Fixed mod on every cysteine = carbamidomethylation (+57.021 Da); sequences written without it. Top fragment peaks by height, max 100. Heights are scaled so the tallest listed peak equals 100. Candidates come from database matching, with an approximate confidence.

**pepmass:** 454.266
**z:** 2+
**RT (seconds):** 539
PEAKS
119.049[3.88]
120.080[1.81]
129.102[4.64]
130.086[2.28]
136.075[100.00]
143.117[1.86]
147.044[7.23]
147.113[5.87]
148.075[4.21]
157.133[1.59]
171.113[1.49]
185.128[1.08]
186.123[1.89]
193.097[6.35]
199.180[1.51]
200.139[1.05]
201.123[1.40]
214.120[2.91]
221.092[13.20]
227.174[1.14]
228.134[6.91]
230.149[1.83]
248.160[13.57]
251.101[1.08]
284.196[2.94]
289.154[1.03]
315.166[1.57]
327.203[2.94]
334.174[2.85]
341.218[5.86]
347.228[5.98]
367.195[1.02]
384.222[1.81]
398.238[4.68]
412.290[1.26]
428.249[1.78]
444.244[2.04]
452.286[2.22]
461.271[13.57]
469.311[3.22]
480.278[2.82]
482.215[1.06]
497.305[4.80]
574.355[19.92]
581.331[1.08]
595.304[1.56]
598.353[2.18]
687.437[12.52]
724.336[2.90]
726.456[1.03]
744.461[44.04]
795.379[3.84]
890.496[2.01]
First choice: YGLLNVTK (99%)
Elemental formula: C42H70N10O12
Share of listed intensity explained: 84%
Measured neutral mass: 906.517 Da
Order taken from the database: none
Marked peaks:
129.102	y(1)-H2O
130.086	y(1)-NH3
136.075	Imm-Y
143.117	int. GL-CO
147.113	y(1)
171.113	int. GL
186.123	int. NV-CO
193.097	a(2)
199.180	int. LL-CO
200.139	int. LN-CO
201.123	int. VT
214.120	int. NV
221.092	b(2)
227.174	int. LL
228.134	int. LN
230.149	y(2)-H2O
248.160	y(2)
284.196	int. GLL
315.166	int. NVT
327.203	int. LNV
334.174	b(3)
341.218	int. LLN
347.228	y(3)
398.238	int. GLLN
428.249	int. LNVT
444.244	y(4)-NH3
461.271	y(4)
574.355	y(5)
687.437	y(6)
726.456	y(7)-H2O
744.461	y(7)

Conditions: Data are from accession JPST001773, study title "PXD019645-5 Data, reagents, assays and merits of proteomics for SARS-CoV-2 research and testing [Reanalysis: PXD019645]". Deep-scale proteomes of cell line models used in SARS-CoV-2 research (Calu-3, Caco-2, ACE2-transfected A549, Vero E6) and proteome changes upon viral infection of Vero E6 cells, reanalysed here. Peptides were produced with trypsin as the protease. The peptides were measured on Orbitrap Fusion Lumos.